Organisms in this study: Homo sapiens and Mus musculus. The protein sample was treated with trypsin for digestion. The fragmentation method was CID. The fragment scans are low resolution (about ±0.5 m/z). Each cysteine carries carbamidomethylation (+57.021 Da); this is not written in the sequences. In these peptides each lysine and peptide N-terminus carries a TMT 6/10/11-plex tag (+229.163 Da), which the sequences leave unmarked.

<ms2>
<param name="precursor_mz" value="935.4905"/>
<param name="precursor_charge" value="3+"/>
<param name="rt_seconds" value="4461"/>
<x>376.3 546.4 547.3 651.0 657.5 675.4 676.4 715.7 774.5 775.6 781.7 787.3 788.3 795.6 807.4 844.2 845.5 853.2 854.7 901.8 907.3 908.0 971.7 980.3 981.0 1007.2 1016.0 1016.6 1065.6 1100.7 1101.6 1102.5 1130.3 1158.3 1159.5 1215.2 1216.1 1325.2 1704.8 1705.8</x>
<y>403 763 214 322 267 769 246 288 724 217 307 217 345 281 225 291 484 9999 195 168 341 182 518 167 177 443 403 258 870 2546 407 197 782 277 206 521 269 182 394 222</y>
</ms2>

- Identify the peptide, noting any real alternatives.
  ERPGLIEFEECDPASAVEGIK
Conf.: firm, 99%
Could also be: none found

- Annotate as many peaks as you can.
  b12++ 853.2 | y9 1100.7 | b17++ 1065.6 | b18++ 1130.3 | y4 675.4 | y3 546.4 | y5 774.5 | y6 845.5 | y9 M+1 1101.6 | b16++ 1016.0 | y1 376.3 | b12 1704.8 | b9++ 651.0 | b11++ 795.6 | y4-H2O 657.5 | y4 M+1 676.4 | b12 M+1 1705.8 | y5 M+1 775.6 | y3 M+1 547.3

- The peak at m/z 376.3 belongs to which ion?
  The ion at m/z 376.3 is y1, corresponding to the last residue (K), charge 1+.

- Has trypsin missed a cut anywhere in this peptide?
  No missed cleavages.

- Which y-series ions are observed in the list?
  y1, y3, y4, y5, y6 and y9.